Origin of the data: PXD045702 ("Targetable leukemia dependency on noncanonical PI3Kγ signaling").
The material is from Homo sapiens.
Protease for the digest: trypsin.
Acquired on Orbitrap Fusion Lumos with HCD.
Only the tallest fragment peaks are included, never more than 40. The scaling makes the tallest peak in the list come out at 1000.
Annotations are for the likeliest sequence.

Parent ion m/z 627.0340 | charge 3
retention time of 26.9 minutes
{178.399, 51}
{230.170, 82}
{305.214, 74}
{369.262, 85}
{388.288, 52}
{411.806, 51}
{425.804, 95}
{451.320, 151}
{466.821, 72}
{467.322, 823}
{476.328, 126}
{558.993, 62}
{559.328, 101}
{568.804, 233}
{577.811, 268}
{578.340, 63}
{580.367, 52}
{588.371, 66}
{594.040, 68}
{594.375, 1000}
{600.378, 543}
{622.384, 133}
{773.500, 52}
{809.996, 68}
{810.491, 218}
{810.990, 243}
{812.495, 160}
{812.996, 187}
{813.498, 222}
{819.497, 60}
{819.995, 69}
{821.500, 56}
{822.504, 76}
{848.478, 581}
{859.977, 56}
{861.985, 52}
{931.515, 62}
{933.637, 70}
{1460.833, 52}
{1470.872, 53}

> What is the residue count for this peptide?
The peptide is 8 residues long.

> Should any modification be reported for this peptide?
Yes - a TMTpro tag on the N-terminus, a TMTpro tag on K1, phosphorylation on T3 and a TMTpro tag on K8.

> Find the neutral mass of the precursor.
1878.080 Da, found by subtracting 1.00728 from the m/z and multiplying the difference by 3.

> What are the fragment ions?
y1 (451.320) | y3 (622.384) | y5 (848.478) | b1^2+ (369.262) | b2^2+ (425.804) | y6-H3PO4 (931.515) | b3-H3PO4 (933.637) | b3-H3PO4^2+ (467.322) | b5-H3PO4^2+ (580.367) | precursor-H3PO4^3+ (594.375) | intact tag (305.214)

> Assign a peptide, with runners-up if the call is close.
(+304.21)-K(+304.21)LT(+79.97)PEGNK(+304.21) (high)